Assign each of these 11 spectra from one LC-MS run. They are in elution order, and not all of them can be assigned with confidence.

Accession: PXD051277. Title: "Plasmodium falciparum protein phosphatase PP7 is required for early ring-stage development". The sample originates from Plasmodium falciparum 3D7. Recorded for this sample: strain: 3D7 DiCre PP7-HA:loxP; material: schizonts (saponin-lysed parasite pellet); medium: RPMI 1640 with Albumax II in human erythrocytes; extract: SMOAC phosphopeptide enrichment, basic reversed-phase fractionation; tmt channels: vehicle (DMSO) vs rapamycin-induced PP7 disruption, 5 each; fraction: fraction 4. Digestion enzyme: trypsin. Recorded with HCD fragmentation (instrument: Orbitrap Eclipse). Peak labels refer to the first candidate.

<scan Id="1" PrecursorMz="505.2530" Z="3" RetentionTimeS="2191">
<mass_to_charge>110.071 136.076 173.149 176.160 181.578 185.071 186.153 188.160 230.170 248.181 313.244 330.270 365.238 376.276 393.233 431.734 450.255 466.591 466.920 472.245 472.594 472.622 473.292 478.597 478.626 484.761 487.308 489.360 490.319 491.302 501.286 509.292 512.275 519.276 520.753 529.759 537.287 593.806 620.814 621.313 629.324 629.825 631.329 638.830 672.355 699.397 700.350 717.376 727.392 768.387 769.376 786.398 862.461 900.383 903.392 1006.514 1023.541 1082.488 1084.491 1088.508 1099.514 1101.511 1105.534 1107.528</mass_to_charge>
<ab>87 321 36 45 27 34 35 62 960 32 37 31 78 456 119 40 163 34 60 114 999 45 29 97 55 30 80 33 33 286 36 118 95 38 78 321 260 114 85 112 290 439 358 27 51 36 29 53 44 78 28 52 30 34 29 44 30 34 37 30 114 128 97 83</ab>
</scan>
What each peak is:
immonium Y: 136.076
tag ion: 230.170
a1: 365.238
y1: 376.276
b1: 393.233
b2: 450.255
precursor-H3PO4^3: 472.594
y2-H2O: 473.292
y2: 491.302
a3: 509.292
y7-H3PO4^2: 512.275
b3-H2O: 519.276
b7-H3PO4^2: 520.753
b3: 537.287
a4: 672.355
b4: 700.350
b5-H3PO4: 769.376
y7-H3PO4: 1023.541
Putative peptide: [TMT6plex]-YGSYS[Phospho]RDK[TMT6plex] 0.99
Modifications: a TMT 6/10/11-plex tag on the N-terminus, phosphorylation on S5 and a TMT 6/10/11-plex tag on K8
Calculated monoisotopic mass: 1512.7380 Da
Matched intensity: 52%

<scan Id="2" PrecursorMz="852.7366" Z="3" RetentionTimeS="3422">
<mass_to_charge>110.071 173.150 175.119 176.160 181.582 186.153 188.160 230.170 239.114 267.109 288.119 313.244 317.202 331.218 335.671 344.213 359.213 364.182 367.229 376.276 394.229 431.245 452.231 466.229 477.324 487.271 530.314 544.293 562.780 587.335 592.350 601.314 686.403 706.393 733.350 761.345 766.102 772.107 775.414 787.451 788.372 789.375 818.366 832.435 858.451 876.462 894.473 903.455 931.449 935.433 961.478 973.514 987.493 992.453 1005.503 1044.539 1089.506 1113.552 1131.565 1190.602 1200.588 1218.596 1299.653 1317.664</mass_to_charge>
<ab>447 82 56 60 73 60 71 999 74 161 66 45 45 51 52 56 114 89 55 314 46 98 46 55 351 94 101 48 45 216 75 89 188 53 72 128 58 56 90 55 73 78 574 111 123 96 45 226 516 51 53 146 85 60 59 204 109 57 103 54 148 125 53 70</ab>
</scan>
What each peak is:
immonium H: 110.071
y1: 175.119
tag ion: 230.170
b1: 344.213
b2: 431.245
b3: 530.314
b4: 587.335
b5: 686.403
b6: 787.451
y8: 935.433
y9: 992.453
y10: 1089.506
Putative peptide: [TMT6plex]-NSVGVTANAVGST[Phospho]PGSSNTFSHR 0.65 or [TMT6plex]-NSVGVTANAVGS[Phospho]TPGSSNTFSHR 0.25

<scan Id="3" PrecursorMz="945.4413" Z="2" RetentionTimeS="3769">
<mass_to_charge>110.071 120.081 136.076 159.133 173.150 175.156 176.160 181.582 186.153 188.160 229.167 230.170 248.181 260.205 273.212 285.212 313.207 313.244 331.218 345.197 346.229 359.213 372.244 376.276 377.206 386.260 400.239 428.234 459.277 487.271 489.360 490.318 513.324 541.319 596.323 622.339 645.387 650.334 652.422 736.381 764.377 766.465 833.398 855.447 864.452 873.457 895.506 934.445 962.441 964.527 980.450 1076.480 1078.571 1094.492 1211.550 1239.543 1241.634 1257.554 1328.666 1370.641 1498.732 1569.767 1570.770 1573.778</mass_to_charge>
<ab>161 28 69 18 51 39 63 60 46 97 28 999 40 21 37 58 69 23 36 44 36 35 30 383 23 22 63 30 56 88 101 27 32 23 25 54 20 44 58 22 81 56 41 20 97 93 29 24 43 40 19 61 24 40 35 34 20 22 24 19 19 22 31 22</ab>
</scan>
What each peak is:
immonium Y: 136.076
tag ion: 230.170
y1: 376.276
b1: 377.206
b2-CH4SO: 400.239
b3-CH4SO: 487.271
y2: 489.360
b4-CH4SO: 650.334
y3: 652.422
b5-CH4SO: 764.377
y4: 766.465
y5: 895.506
y6-H3PO4: 964.527
y7-H3PO4: 1078.571
y8-H3PO4: 1241.634
y9-H3PO4: 1328.666
Putative peptide: [TMT6plex]-M[Oxidation]SSYNS[Phospho]ENYIK[TMT6plex] 0.98
Modifications: a TMT 6/10/11-plex tag on the N-terminus, oxidation on M1, phosphorylation on S6 and a TMT 6/10/11-plex tag on K11
Calculated monoisotopic mass: 1888.8684 Da
Matched intensity: 52%

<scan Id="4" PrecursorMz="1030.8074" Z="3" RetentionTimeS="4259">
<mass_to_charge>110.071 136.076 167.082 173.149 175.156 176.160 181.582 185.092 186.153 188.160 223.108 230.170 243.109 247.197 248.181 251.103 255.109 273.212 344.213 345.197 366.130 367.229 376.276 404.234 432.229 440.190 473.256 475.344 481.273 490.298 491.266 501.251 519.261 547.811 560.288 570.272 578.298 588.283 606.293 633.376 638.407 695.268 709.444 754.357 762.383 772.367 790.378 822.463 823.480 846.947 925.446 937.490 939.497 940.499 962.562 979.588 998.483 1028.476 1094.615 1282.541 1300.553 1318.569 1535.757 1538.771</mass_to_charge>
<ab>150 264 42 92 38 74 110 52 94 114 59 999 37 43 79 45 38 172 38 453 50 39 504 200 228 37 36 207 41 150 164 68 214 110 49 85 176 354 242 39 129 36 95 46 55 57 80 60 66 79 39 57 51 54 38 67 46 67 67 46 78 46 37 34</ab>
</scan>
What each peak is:
immonium Y: 136.076
internal-SP-H2O: 167.082
internal-SP: 185.092
internal-SY-CO: 223.108
tag ion: 230.170
internal-NQ: 243.109
internal-SY: 251.103
b1: 345.197
y1: 376.276
a2: 404.234
b2: 432.229
y2: 475.344
y6^2: 490.298
a3: 491.266
b3-H2O: 501.251
b3: 519.261
y7^2: 547.811
a4: 578.298
b4-H2O: 588.283
b4: 606.293
y3: 638.407
y4: 709.444
a6: 762.383
b6-H2O: 772.367
b6: 790.378
y5: 823.480
y12^2: 846.947
y6-NH3: 962.562
y6: 979.588
y7: 1094.615
b10-H3PO4: 1300.553
Putative peptide: [TMT6plex]-DSSSPSYS[Phospho]YDINQQDDRNAYVK[TMT6plex] 0.90 or [TMT6plex]-DSSSPS[Phospho]YSYDINQQDDRNAYVK[TMT6plex] 0.05
Modifications: a TMT 6/10/11-plex tag on the N-terminus, phosphorylation on S8 and a TMT 6/10/11-plex tag on K22
Calculated monoisotopic mass: 3089.4021 Da
Matched intensity: 73%

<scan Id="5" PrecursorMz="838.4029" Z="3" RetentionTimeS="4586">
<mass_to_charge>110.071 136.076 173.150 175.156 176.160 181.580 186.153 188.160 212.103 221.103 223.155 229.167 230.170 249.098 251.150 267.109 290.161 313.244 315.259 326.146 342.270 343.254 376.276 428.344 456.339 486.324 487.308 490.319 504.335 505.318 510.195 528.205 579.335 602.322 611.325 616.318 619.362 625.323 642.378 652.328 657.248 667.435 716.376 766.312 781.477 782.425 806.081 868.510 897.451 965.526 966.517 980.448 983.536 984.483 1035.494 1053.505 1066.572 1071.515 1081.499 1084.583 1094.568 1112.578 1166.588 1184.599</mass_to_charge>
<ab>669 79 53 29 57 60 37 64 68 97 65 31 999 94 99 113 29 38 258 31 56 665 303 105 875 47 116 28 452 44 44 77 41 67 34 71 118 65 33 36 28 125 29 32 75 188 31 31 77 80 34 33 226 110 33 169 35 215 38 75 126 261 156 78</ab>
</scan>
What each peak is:
immonium H: 110.071
immonium Y: 136.076
internal-PN: 212.103
internal-HL-CO: 223.155
tag ion: 230.170
internal-EH-H2O: 249.098
internal-HL: 251.150
internal-EH: 267.109
a1: 315.259
internal-PNN: 326.146
b1: 343.254
y1: 376.276
a2: 428.344
b2: 456.339
y2-H2O: 486.324
y2-NH3: 487.308
y2: 504.335
internal-PNNSD: 528.205
b9-H2O^2: 616.318
y3: 619.362
b9^2: 625.323
y9-H3PO4^2: 652.328
internal-PNNSDE: 657.248
b4: 667.435
b11-H3PO4^2: 716.376
b5: 781.477
y4: 782.425
b6: 868.510
y5: 897.451
b7-H2O: 965.526
b7-NH3: 966.517
y15-H3PO4^2: 980.448
b7: 983.536
y6: 984.483
y7-H3PO4: 1053.505
a8: 1084.583
b8-H2O: 1094.568
b8: 1112.578
y8-H3PO4: 1166.588
Putative peptide: [TMT6plex]-IIPNNSDEHLS[Phospho]SDYDQK[TMT6plex] 0.98
Modifications: a TMT 6/10/11-plex tag on the N-terminus, phosphorylation on S11 and a TMT 6/10/11-plex tag on K17
Calculated monoisotopic mass: 2512.1889 Da
Matched intensity: 85%

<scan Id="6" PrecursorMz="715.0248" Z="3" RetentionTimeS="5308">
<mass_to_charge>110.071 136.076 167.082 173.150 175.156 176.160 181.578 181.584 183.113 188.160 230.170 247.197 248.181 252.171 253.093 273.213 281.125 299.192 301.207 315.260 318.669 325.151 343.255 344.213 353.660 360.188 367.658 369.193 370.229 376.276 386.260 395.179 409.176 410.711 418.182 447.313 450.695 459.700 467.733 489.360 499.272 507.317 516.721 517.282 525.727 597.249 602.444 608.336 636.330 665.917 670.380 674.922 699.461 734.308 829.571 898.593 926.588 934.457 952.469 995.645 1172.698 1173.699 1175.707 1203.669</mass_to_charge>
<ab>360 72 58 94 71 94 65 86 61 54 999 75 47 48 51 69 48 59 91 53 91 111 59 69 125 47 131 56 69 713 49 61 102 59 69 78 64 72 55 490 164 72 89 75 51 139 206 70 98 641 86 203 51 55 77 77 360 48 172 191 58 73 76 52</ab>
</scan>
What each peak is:
immonium H: 110.071
tag ion: 230.170
b4-H3PO4^2: 318.669
b4^2: 367.658
b5-H3PO4^2: 369.193
b2-H3PO4: 370.229
y1: 376.276
b5-H2O^2: 409.176
b5^2: 418.182
b6-H2O^2: 459.700
y2: 489.360
b3-H3PO4: 499.272
b7-H2O^2: 516.721
b7^2: 525.727
b3: 597.249
y3: 602.444
b4-H3PO4: 636.330
y4-NH3: 699.461
b4: 734.308
y5: 829.571
y6-H3PO4: 898.593
b7-H3PO4: 952.469
y7-H3PO4: 995.645
Putative peptide: [TMT6plex]-S[Phospho]AEHTTNPS[Phospho]INLLK[TMT6plex] 0.95
Modifications: a TMT 6/10/11-plex tag on the N-terminus, phosphorylation on S1, phosphorylation on S9 and a TMT 6/10/11-plex tag on K14
Calculated monoisotopic mass: 2142.0529 Da
Matched intensity: 54%

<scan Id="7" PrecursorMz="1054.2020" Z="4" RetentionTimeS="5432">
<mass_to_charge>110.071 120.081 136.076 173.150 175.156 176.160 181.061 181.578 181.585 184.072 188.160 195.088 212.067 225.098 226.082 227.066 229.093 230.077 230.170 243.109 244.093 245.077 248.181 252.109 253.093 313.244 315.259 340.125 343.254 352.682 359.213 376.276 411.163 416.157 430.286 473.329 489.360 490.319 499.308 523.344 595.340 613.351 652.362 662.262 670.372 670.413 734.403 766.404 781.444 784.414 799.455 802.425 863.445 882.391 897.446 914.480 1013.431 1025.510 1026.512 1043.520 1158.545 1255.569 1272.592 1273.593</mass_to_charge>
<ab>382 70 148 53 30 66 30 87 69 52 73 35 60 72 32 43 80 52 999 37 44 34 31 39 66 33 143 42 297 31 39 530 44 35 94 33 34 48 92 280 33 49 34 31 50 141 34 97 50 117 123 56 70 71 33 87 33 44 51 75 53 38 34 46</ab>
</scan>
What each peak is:
immonium H: 110.071
immonium F: 120.081
immonium Y: 136.076
internal-GH: 195.088
internal-HS: 225.098
internal-DE-H2O: 227.066
internal-NN: 229.093
internal-DN: 230.077
tag ion: 230.170
internal-NQ: 243.109
internal-QD: 244.093
internal-DE: 245.077
internal-HN: 252.109
internal-DH: 253.093
a1: 315.259
internal-DHS: 340.125
b1: 343.254
y1: 376.276
internal-HSEG: 411.163
internal-YDH: 416.157
b2: 430.286
b3-H3PO4: 499.308
y2: 523.344
b4-H3PO4: 613.351
b5-H3PO4: 670.372
y3: 670.413
y4-H2O: 781.444
b6-H3PO4: 784.414
y4: 799.455
b6: 882.391
y5-NH3: 897.446
y5: 914.480
b7: 1013.431
y6-H2O: 1025.510
y6-H2O isotope: 1026.512
y6: 1043.520
y7: 1158.545
y8-NH3: 1255.569
y8: 1272.592
y8 isotope: 1273.593
Putative peptide: [TMT6plex]-ISS[Phospho]NGNMQDNNQLYDHSEGHNNYNDEDEFFK[TMT6plex] 0.95
Modifications: a TMT 6/10/11-plex tag on the N-terminus, phosphorylation on S3 and a TMT 6/10/11-plex tag on K31
Calculated monoisotopic mass: 4212.7799 Da
Matched intensity: 80%

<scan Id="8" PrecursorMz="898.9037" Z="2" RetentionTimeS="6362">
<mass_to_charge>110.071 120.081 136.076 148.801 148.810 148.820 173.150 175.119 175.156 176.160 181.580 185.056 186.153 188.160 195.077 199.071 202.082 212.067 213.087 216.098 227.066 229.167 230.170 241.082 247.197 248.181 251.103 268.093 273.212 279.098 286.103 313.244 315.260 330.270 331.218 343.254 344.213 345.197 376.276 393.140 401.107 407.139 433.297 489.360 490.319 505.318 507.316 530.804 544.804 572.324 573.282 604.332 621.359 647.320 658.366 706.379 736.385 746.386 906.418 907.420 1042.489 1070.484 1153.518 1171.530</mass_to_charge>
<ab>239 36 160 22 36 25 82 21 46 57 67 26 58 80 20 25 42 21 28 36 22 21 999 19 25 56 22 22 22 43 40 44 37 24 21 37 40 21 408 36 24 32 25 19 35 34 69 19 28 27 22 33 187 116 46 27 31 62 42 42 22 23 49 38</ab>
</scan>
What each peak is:
immonium Y: 136.076
y2-H2O: 216.098
tag ion: 230.170
b1: 331.218
y3: 401.107
b4: 647.320
b5: 746.386
b6: 906.418
b6 isotope: 907.420
Putative peptide: [TMT6plex]-TSNDVC[Carbamidomethyl]YTLIS[Phospho]NT 0.65 or [TMT6plex]-TSNDVC[Carbamidomethyl]YTLISNT[Phospho] 0.15 or [TMT6plex]-TSNDVC[Carbamidomethyl]YT[Phospho]LISNT 0.05

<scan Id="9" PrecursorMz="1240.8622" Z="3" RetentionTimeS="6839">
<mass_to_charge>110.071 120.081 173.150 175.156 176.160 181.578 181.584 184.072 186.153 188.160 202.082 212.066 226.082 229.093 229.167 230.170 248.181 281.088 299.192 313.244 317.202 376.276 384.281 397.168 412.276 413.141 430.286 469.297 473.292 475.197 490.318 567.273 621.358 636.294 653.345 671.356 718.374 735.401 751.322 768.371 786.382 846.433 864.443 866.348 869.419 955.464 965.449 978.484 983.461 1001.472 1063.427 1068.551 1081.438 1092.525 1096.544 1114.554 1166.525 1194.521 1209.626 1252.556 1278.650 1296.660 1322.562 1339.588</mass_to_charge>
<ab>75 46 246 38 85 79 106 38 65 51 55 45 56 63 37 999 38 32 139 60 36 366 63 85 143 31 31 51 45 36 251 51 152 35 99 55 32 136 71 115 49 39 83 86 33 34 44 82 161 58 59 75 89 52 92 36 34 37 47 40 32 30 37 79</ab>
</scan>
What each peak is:
immonium F: 120.081
internal-NS-H2O: 184.072
internal-NS: 202.082
internal-NN: 229.093
tag ion: 230.170
internal-LS[Phospho]: 281.088
y1: 376.276
b1: 397.168
b2-H3PO4: 412.276
b3-H3PO4: 469.297
y2-NH3: 473.292
y2: 490.318
b3: 567.273
y3: 621.358
b4-H2O: 636.294
b5-H3PO4: 671.356
y4-NH3: 718.374
y4: 735.401
b5-H2O: 751.322
b6-H3PO4: 786.382
y5-H2O: 846.433
y5: 864.443
b6-H2O: 866.348
y6: 978.484
b8-H3PO4: 1001.472
b8-H2O: 1081.438
y7: 1092.525
b9-H3PO4: 1114.554
b9-H2O: 1194.521
y8: 1252.556
y9-NH3: 1322.562
y9: 1339.588
Putative peptide: [TMT6plex]-S[Phospho]IGSDDTNILS[Phospho]AQNSNNNFSC[Carbamidomethyl]NNENMNK[TMT6plex] 0.50 or [TMT6plex]-S[Phospho]IGSDDTNILSAQNS[Phospho]NNNFSC[Carbamidomethyl]NNENMNK[TMT6plex] 0.40

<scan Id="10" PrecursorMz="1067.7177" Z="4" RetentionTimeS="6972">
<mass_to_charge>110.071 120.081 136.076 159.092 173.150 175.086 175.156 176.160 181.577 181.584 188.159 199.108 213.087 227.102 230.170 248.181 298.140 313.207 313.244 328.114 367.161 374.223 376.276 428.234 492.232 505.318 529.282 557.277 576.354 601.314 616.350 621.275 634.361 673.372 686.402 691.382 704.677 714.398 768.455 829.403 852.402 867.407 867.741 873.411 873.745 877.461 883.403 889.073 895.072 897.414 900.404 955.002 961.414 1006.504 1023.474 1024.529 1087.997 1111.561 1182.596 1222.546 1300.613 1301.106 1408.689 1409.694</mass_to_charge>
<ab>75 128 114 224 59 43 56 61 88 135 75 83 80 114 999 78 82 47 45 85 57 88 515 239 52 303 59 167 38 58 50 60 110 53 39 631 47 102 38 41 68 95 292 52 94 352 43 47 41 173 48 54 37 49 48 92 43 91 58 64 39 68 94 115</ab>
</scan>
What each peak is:
immonium F: 120.081
immonium Y: 136.076
immonium W: 159.092
tag ion: 230.170
internal-PEA: 298.140
y1: 376.276
b2-CH4SO: 428.234
b2: 492.232
y2: 505.318
b3-CH4SO: 557.277
y3-H2O: 616.350
b3: 621.275
y3: 634.361
y4-H2O: 673.372
y4: 691.382
y5: 877.461
b6-CH4SO: 897.414
b6: 961.414
y6: 1024.529
y7: 1111.561
y8: 1182.596
y10: 1408.689
y10 isotope: 1409.694
Putative peptide: [TMT6plex]-M[Oxidation]DEPQDY[Phospho]GK[TMT6plex]SNS[Phospho]RNDEMLDPEASFWGEEK[TMT6plex] 0.30 or [TMT6plex]-M[Oxidation]DEPQDY[Phospho]GK[TMT6plex]S[Phospho]NSRNDEMLDPEASFWGEEK[TMT6plex] 0.30 or [TMT6plex]-M[Oxidation]DEPQDYGK[TMT6plex]S[Phospho]NS[Phospho]RNDEMLDPEASFWGEEK[TMT6plex] 0.25

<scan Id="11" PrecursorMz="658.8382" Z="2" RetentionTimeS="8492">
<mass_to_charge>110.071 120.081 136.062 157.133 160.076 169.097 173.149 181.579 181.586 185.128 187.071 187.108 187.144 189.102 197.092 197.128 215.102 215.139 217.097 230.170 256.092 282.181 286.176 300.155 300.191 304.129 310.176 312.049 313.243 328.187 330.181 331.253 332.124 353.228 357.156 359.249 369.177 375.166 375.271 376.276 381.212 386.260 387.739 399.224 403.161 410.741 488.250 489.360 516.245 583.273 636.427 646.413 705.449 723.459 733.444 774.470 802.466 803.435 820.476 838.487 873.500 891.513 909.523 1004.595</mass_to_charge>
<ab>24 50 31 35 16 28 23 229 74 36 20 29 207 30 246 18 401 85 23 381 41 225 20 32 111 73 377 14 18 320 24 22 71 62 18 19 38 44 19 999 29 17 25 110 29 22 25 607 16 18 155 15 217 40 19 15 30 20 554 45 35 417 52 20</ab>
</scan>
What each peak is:
immonium F: 120.081
internal-LA-CO: 157.133
internal-LA: 185.128
internal-AD: 187.071
a2: 187.108
internal-TL-CO: 187.144
b2-H2O: 197.092
internal-TL-H2O: 197.128
b2: 215.102
internal-TL: 215.139
tag ion: 230.170
internal-TLA: 286.176
internal-LAD: 300.155
a3: 300.191
b3-H2O: 310.176
b3: 328.187
y4-H3PO4^2: 353.228
y1-NH3: 359.249
y1: 376.276
b4-H2O: 381.212
b4: 399.224
y5-H3PO4^2: 410.741
y2: 489.360
b6-H3PO4: 583.273
y3: 636.427
y4-H3PO4: 705.449
y5-H3PO4: 820.476
y6-H3PO4: 891.513
y7-H3PO4: 1004.595
Putative peptide: [Acetyl]-ATLADS[Phospho]FLK[TMT6plex] 0.99
Modifications: acetylation on the N-terminus, phosphorylation on S6 and a TMT 6/10/11-plex tag on K9
Calculated monoisotopic mass: 1315.6628 Da
Matched intensity: 79%